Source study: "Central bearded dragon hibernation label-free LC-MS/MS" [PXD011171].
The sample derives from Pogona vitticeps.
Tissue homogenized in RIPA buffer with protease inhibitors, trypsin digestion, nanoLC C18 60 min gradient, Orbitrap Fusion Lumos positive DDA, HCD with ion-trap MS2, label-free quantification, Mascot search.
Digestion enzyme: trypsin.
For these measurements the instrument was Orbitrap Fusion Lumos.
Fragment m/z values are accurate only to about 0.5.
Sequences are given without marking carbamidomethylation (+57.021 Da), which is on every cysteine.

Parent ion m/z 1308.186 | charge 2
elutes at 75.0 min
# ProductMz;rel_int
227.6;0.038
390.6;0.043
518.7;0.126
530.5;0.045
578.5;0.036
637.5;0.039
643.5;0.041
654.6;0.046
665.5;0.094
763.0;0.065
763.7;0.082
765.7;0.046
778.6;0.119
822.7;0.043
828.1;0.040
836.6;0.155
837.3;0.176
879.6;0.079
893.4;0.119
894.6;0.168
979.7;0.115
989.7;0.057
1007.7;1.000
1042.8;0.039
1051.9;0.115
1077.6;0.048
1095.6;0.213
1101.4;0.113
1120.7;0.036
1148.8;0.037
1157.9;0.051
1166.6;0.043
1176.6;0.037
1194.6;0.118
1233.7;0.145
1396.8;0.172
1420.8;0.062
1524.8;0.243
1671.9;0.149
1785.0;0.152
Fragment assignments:
b8: 765.7
b9: 894.6
b10: 1007.7
b12: 1233.7
b13: 1396.8
b14: 1524.8
b14++: 763.0
b15: 1671.9
b15++: 836.6
b16: 1785.0
b16++: 893.4
b19++: 1051.9
b20++: 1101.4
b21++: 1157.9
b10-H2O: 989.7
a10: 979.7
Peptide: KGPAPSNLEIPEYQFISDDVILLG
Posterior probability: 0.90
Modifications: none; Monoisotopic mass: 2614.3530 Da; Explained intensity: 63%; Bond coverage: 11 of 23; From protein: Cytochrome b-c1 complex subunit Rieske, mitochondrial (UQCRFS1, A0A6J0V2W8); Location: 243-266; Protein's organism: Pogona vitticeps